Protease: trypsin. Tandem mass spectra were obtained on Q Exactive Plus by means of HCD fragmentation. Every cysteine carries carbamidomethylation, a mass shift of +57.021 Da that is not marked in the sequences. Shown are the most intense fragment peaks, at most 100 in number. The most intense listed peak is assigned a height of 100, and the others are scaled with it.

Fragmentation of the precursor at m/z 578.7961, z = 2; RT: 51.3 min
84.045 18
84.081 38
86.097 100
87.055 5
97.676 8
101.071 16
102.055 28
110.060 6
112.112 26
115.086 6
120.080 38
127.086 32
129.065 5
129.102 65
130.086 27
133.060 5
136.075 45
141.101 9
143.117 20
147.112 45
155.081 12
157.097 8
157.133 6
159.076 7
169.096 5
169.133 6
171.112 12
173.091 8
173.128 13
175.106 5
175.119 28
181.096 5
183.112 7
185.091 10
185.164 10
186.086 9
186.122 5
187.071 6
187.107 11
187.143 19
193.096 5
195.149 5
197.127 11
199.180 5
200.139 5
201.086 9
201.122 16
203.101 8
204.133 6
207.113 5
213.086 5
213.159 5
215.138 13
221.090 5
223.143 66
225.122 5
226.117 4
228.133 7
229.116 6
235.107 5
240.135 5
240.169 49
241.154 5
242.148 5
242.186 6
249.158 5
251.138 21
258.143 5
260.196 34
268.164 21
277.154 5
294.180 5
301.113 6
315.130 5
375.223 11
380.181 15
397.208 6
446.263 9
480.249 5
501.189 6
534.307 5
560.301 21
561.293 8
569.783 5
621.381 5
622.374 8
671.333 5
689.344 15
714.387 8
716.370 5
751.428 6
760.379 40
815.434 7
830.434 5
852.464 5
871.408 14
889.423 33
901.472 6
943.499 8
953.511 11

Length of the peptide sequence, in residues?
10 amino acid residues.

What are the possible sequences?
[Delta:H(2)C(2)]-QLEAENADLK (confidence 85%) / none of these (confidence 15%)

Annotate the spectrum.
| m/z | ion |
|---|---|
| 84.05 | imm(E-H2O) |
| 84.08 | imm(K-NH3) |
| 86.10 | imm(L/I) |
| 87.06 | imm(N) |
| 101.07 | imm(Q) |
| 102.06 | imm(E) |
| 127.09 | a1+ |
| 129.10 | y1-H2O+ |
| 130.09 | y1-NH3+ |
| 147.11 | y1+ |
| 155.08 | b1+ |
| 240.17 | a2+ |
| 242.19 | y2-H2O+ |
| 251.14 | b2-NH3+ |
| 260.20 | y2+ |
| 268.16 | b2+ |
| 301.11 | internal NAD |
| 315.13 | internal AEN |
| 375.22 | y3+ |
| 380.18 | b3-NH3+ |
| 397.21 | b3+ |
| 446.26 | y4+ |
| 560.30 | y5+ |
| 569.78 | p-H2O++ |
| 671.33 | y6-H2O+ |
| 689.34 | y6+ |
| 760.38 | y7+ |
| 871.41 | y8-H2O+ |
| 889.42 | y8+ |

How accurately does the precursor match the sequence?
m/z (calc) = 578.7959; error = +0.4 ppm.